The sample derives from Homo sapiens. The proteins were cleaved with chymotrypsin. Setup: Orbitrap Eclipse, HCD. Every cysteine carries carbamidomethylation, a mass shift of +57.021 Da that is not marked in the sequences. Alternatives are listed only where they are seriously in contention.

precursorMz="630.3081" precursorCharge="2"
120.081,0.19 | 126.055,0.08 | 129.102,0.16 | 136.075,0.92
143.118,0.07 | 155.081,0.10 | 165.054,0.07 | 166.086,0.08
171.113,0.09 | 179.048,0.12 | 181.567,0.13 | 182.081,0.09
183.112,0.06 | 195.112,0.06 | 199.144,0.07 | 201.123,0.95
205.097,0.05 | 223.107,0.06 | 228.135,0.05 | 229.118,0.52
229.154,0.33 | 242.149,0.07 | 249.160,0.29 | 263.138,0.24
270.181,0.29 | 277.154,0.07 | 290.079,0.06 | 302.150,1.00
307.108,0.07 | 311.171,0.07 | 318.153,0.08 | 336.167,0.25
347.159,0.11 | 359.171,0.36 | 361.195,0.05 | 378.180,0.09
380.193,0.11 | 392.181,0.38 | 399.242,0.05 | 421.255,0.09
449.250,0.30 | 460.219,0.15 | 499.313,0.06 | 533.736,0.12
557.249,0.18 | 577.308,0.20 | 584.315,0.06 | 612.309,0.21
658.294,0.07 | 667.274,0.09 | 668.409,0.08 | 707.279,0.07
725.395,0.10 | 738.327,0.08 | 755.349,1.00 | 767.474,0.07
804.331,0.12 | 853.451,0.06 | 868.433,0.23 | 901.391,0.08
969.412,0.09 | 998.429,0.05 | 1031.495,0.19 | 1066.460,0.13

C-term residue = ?
Cysteine, symbol C.

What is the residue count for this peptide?
10 residues in total.

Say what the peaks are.
179.048: y1+ | 307.108: y2+ | 557.249: y4+ | 658.294: y5+ | 755.349: y6+ | 378.180: y6++ | 868.433: y7+ | 1031.495: y8+ | 229.118: b2+ | 392.181: b3+ | 290.079: y2-NH3+ | 738.327: y6-NH3+ | 201.123: a2+ | 242.149: internal-IQ | 249.160: internal-IY-CO | 277.154: internal-IY | 318.153: internal-PTH-H2O | 336.167: internal-PTH | 449.250: internal-LPTH | 577.308: internal-PTHIQ | 136.075: imm Y

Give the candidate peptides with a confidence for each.
1) DIYLPTHIQC, 0.99

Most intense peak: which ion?
The identity of the m/z 755.349 peak is y6+: the last 6 residues (PTHIQC), charge 1+.

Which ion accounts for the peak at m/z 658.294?
m/z 658.294 is due to y5+, that is, the last 5 residues (THIQC), charge 1+.